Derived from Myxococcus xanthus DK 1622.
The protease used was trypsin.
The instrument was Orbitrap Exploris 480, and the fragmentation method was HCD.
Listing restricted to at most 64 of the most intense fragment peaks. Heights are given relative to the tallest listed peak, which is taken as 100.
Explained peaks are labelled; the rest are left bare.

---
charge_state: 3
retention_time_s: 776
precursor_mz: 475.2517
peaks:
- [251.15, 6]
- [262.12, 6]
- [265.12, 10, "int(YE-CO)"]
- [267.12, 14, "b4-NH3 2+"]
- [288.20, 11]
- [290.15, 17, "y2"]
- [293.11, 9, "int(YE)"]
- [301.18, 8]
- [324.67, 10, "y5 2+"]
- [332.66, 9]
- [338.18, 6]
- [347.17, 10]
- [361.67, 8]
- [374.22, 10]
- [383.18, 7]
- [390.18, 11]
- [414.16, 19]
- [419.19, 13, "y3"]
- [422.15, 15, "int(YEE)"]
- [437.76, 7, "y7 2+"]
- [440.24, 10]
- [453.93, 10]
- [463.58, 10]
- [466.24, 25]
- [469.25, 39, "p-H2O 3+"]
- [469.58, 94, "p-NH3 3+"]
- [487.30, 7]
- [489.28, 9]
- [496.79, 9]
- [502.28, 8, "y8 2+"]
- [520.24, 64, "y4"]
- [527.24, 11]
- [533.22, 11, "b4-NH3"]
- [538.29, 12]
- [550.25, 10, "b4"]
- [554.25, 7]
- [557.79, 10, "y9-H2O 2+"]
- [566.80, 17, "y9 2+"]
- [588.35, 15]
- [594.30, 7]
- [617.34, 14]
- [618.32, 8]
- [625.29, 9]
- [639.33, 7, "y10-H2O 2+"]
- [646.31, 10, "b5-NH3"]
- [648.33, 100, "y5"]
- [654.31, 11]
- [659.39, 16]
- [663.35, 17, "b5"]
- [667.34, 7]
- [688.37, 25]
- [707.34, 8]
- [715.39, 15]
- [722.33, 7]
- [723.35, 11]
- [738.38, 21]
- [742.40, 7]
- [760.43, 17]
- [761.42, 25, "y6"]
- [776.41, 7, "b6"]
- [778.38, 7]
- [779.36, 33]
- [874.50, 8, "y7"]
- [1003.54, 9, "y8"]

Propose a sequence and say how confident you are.
KYEEILKTEDR
Chance of being right: 99%
Likely co-fragmented peptide: GIGPAYEDK/2 at m/z 475.23, with y4 554.25, y5 625.29, y6 722.33, y7 779.36